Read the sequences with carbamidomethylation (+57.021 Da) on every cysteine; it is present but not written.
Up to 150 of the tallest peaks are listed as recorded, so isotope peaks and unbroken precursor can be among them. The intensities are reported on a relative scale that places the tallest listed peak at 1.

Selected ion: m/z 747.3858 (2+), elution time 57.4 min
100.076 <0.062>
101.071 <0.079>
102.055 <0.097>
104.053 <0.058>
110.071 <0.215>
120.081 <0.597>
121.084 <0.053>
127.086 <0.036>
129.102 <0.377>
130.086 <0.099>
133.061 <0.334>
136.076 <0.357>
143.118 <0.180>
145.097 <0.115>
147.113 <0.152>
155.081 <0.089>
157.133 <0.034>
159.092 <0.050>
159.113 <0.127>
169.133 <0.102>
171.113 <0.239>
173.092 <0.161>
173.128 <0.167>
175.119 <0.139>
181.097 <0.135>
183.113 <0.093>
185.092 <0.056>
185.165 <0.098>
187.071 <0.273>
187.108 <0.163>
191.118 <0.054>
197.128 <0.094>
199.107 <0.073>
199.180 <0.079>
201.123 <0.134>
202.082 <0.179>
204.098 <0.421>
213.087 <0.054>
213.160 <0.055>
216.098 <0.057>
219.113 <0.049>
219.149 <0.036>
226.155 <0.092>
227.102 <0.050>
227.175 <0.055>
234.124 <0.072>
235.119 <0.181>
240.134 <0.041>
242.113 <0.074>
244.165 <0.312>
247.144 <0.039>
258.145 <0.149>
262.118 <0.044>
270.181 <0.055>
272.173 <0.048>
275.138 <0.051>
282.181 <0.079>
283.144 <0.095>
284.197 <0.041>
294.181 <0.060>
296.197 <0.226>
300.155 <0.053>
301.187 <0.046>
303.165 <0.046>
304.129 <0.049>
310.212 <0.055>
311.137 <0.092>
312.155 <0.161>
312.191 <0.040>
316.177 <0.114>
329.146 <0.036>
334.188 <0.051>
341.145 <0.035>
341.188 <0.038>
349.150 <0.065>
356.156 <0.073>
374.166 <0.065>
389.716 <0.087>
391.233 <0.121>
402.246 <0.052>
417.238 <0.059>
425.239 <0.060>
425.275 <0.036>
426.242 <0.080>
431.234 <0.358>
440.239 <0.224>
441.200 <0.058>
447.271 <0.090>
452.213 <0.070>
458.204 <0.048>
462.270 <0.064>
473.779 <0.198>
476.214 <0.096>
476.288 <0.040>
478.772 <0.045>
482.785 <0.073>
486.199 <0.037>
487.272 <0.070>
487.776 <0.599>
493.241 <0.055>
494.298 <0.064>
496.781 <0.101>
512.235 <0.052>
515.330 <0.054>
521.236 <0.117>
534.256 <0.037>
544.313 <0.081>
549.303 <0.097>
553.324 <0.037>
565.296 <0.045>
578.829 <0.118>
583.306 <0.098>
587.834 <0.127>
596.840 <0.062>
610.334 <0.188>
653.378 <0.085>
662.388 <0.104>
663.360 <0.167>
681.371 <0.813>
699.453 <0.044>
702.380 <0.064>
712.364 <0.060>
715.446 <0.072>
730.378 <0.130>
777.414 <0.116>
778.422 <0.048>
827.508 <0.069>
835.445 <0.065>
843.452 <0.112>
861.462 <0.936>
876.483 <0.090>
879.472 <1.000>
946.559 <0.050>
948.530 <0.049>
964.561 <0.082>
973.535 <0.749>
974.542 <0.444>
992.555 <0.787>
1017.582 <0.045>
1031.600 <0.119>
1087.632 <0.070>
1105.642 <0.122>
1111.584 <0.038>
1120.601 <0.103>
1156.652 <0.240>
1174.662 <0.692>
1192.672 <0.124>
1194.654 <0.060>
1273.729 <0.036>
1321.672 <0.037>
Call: ATSNFPVDLSAFPK, 99%
Formula: C69H104N16O21 | Mass error: +0.6 ppm | Bonds covered: 11 of 13 | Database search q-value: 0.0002 | Measured neutral mass: 1492.757 Da | Residues whose order the peaks leave open: A1-T2, S3-N4
Fragment assignments:
- y1, 147.113
- y2, 244.165
- y3, 391.233
- y4, 462.270
- y5, 549.303
- y6, 662.388
- y7, 777.414
- y8, 876.483
- y9, 973.535
- y9++, 487.272
- y10, 1120.601
- y12, 1321.672
- b2, 173.092
- b4, 374.166
- b5, 521.236
- y1-H2O, 129.102
- y1-NH3, 130.086
- y2-H2O, 226.155
- b2-H2O, 155.081
- b3-H2O, 242.113
- b4-H2O, 356.156
- a2, 145.097
- a5, 493.241
- imm F, 120.081
- imm F M+1, 121.084
- y7 M+1, 778.422
- y9 M+1, 974.542

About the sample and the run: Digestion: trypsin. The peptides were measured on Q Exactive HF-X.